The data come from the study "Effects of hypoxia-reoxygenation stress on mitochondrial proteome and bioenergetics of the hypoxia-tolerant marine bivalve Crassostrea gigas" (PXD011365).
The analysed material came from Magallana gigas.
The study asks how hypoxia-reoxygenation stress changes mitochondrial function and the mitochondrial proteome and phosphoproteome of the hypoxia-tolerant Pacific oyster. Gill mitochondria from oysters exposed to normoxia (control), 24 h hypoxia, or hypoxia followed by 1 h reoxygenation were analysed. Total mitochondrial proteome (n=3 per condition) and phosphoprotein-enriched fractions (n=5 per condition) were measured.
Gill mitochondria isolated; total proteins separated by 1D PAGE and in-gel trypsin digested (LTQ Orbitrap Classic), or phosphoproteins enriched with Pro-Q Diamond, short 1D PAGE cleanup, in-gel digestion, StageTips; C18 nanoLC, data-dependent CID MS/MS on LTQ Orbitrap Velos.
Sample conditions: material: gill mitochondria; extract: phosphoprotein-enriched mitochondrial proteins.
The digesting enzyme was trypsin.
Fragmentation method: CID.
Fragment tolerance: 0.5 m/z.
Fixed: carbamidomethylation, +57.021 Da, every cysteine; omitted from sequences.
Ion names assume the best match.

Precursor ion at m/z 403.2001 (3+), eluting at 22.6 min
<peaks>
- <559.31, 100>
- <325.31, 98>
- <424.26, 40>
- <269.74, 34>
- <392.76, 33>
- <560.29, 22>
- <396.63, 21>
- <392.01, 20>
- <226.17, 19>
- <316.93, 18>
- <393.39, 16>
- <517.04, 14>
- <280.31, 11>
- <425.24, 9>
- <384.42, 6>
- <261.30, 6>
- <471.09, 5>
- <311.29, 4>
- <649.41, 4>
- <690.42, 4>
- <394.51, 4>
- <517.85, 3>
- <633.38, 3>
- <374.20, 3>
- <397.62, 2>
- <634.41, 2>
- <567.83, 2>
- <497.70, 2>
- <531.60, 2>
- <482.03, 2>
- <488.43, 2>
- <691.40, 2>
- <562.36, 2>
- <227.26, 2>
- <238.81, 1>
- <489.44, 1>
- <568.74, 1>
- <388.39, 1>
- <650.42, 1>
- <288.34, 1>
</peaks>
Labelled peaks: 261.30: b5²⁺; 280.31: y4²⁺; 325.31: b6²⁺; 392.76: y6²⁺; 424.26: b4; 425.24: b4 13C; 559.31: y4; 560.29: y4 13C; 649.41: b6; 650.42: b6 13C
Assignment: HTANPQPWEK
Confidence: 0.95
Modified residues: none | Elemental formula: C54H78N16O16 | Calculated mass: 1206.5782 Da | Bond coverage: 3 of 9 | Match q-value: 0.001